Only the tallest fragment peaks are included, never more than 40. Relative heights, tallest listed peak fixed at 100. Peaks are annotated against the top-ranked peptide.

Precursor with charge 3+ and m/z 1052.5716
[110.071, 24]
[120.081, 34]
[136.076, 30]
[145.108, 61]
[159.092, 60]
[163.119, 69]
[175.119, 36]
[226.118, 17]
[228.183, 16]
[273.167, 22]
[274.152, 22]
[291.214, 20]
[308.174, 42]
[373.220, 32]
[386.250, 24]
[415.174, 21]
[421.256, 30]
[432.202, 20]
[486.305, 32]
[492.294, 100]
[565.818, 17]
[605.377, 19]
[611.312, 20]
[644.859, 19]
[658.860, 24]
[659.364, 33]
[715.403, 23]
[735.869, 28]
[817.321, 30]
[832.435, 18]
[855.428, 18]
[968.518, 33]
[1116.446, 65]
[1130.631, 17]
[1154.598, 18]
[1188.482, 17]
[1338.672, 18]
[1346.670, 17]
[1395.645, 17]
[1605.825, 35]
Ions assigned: 136.076 = Y immonium, 145.108 = whole tag, 175.119 = y1, 308.174 = b1, 415.174 = y3-NH3, 421.256 = b2, 432.202 = y3, 492.294 = b3, 605.377 = b4, 832.435 = y7, 1338.672 = y11, 1605.825 = y14
Best hit: (itraq4)-YLAISETVQEK(itraq4)PAVTIYELSSIPC(cam)R (90%)
Modifications: an iTRAQ 4-plex tag on the N-terminus, an iTRAQ 4-plex tag on K11 and carbamidomethylation on C24
Calculated monoisotopic mass: 3154.6828 Da
Precursor mass error: +3.2 ppm
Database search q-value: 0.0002
Source protein: Cilia- and flagella-associated protein 57 (Cfap57, Q9D180)
Protein positions: 71-95
Taxon: Mus musculus
Order not shown by the fragments: S5-K11, P12-V14, T15-E18, L19-I22, P23-C24

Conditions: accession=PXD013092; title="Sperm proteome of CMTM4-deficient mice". Sample origin: Mus musculus. Conditions of this sample: material: sperm; itraq mix: Cmtm4 knockout and wild type. Peptides were produced with trypsin as the protease. These spectra were measured on Q Exactive.